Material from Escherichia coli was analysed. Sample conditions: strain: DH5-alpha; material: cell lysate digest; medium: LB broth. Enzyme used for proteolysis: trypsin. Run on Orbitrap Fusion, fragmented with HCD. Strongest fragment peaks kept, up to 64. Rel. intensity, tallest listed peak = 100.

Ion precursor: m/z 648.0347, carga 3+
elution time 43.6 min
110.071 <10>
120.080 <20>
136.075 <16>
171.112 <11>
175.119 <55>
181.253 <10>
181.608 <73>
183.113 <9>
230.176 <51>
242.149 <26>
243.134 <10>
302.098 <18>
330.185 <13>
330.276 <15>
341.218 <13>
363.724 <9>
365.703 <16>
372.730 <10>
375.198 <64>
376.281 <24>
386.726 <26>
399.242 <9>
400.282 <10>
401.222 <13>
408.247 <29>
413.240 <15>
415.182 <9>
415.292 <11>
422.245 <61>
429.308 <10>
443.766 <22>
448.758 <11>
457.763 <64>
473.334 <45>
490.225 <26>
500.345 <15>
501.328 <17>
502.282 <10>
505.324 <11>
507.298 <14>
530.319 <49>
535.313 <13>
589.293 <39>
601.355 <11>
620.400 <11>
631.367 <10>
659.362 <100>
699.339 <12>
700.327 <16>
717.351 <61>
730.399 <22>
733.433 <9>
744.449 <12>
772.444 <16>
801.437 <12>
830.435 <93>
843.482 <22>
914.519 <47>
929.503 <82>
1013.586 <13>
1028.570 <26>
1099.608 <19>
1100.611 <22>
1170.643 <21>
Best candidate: K[TMT6plex]GDEIAAVVLQVDAER
Assignment confidence: confident, 98%
Next best: none close
Modifications: a TMT 6/10/11-plex tag on K1
Calculated monoisotopic mass: 1941.0734 Da
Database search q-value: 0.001
Taxon: Escherichia coli
Observed mass: 1941.082 Da
Order not shown by the fragments: K1-G2, A14-E15
Peaks accounted for: y1 at 175.119, y3 at 375.198, y4 at 490.225, y5 at 589.293, y6 at 717.351, y7 at 830.435, y8 at 929.503, y9 at 1028.570, y10 at 1099.608, y11 at 1170.643, b2 at 415.292, b3 at 530.319, b4 at 659.362, b4 2+ at 330.185, b5 at 772.444, b5 2+ at 386.726, b6 at 843.482, b6 2+ at 422.245, b7 at 914.519, b7 2+ at 457.763, b8 at 1013.586, b8 2+ at 507.298, y6-H2O at 699.339, y6-NH3 at 700.327, b6-H2O 2+ at 413.240, b7-H2O 2+ at 448.758, a1 at 330.276, a4 at 631.367, a5 at 744.449, int(AV) at 171.112, int(LQ) at 242.149, int(EI) at 243.134, int(GDE) at 302.098, int(VLQ) at 341.218, int(GDEI) at 415.182, y10 13C at 1100.611